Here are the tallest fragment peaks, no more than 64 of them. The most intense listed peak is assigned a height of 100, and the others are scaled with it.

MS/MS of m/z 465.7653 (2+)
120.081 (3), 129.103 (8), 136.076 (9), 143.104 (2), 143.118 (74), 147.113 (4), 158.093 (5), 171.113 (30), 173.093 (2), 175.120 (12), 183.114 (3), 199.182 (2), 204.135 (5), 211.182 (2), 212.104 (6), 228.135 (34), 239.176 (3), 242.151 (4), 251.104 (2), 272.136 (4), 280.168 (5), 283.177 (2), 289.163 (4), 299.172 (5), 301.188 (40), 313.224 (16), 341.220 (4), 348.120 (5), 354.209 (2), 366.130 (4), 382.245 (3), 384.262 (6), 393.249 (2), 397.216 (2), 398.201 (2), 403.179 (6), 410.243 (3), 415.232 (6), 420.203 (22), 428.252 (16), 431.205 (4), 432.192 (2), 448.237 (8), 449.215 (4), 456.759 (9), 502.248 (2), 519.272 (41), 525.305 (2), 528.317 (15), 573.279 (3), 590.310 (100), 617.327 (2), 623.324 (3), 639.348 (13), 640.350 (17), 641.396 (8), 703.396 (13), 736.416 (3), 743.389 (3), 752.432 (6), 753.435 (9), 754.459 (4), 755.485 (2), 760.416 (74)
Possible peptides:
#1 GLGLAVMNR, 0.99
Modifications: none | Elemental formula: C39H71N13O11S | Explained intensity: 64% | Bond coverage: 7 of 8 | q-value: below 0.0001 | Protein: Threonylcarbamoyl-AMP synthase (SAMN02745219_02050, A0A1M6HML0) | Protein positions: 365-373
Interpreted peaks: 143.118: a2 | 158.093: y1-NH3 | 171.113: b2 | 175.120: y1 | 228.135: b3 | 242.151: internal GLA | 272.136: y2-NH3 | 289.163: y2 | 313.224: a4 | 341.220: b4 | 403.179: y3-NH3 | 420.203: y3 | 456.759: precursor-H2O++ | 502.248: y4-NH3 | 519.272: y4 | 573.279: y5-NH3 | 590.310: y5 | 703.396: y6 | 743.389: y7-NH3 | 760.416: y7

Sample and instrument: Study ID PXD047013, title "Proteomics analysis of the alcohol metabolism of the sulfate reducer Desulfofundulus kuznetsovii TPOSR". Species: Desulfofundulus sp. TPOSR. Sample details: strain: TPOSR (DSM 110707); genome: GCF_011393055.1; material: cells; treatment: lactate (20 mM) as electron donor; time: mid-exponential phase. The digest was prepared with trypsin. Instrument and fragmentation method: Orbitrap Exploris 480, HCD.